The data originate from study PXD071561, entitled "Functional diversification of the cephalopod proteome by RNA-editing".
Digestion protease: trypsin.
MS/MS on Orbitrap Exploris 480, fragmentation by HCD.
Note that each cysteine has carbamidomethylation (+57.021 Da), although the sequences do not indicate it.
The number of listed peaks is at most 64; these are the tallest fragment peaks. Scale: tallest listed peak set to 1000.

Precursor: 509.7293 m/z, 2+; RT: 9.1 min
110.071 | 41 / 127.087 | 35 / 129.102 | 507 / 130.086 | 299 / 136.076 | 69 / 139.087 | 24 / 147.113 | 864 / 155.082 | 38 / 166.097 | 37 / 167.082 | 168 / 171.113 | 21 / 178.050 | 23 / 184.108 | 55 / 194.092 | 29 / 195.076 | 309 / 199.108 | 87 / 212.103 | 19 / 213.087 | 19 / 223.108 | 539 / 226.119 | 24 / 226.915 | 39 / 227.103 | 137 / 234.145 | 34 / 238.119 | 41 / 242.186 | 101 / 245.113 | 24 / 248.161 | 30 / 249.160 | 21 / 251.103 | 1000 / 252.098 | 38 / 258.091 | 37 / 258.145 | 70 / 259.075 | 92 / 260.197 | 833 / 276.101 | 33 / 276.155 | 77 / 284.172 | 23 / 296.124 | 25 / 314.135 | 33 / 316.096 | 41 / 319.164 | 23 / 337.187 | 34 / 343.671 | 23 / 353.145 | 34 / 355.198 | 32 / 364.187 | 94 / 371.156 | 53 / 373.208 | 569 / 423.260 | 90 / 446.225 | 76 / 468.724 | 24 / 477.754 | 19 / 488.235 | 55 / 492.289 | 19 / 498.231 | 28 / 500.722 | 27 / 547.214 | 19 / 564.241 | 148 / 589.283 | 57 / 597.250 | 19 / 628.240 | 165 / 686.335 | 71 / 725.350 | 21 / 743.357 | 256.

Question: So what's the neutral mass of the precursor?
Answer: First m/z − 1.00728, then × 2: 1017.444 Da.

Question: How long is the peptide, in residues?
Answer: 9 residues in total.

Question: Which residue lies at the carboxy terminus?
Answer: Lysine, written K.

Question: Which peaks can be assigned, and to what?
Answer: 147.113 y1, 276.155 y2, 373.208 y3, 488.235 y4, 589.283 y5, 686.335 y6, 343.671 y6 2+, 743.357 y7, 276.101 b2, 129.102 y1-H2O, 130.086 y1-NH3, 258.145 y2-H2O, 355.198 y3-H2O, 725.350 y7-H2O, 212.103 b2-CH4SO, 258.091 b2-H2O, 259.075 b2-NH3, 316.096 b3-NH3, 628.240 b6-H2O, 500.722 precursor-H2O 2+, 296.124 internal PTD-H2O, 314.135 internal PTD, 371.156 internal GPTD

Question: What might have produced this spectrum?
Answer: QM(+15.99)GPTDPEK
Estimated probability: 99%

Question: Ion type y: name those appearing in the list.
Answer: y1, y2, y3, y4, y5, y6 and y7.

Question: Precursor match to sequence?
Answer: By calculation the m/z is 509.7291, which means an error of +0.3 ppm.

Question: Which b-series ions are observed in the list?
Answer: b2.

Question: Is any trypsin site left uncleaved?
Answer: None present.